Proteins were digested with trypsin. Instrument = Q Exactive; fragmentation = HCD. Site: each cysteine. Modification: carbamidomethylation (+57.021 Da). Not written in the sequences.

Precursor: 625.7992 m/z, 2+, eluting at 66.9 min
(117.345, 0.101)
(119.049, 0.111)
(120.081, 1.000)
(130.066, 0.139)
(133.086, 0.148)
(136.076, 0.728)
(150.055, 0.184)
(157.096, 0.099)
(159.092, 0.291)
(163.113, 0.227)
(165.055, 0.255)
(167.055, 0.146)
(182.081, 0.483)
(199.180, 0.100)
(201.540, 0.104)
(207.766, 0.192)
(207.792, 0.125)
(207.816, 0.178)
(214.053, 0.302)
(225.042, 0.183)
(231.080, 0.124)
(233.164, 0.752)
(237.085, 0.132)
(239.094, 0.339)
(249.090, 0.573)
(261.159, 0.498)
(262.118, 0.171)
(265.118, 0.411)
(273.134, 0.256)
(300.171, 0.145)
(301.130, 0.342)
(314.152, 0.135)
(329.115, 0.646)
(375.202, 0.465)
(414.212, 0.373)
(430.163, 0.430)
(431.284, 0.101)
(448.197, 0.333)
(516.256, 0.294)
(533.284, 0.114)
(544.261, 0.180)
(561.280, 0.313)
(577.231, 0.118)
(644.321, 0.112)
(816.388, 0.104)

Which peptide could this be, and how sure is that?
IFNWLFTM[+15.9949]Y [confident]

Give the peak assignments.
immonium F at 120.081 | a2 at 233.164 | immonium Y at 136.076 | y2 at 329.115 | internal TM[+15.9949] at 249.090 | b2 at 261.159 | y1 at 182.081 | b3 at 375.202 | y3 at 430.163 | y2-CH4SO at 265.118 | internal NWL at 414.212 | internal NW at 301.130 | internal FNW at 448.197 | b4 at 561.280 | immonium W at 159.092 | internal NW-CO at 273.134 | internal FN at 262.118 | internal WL at 300.171 | internal TM[+15.9949]-H2O at 231.080 | y4 at 577.231 | a4 at 533.284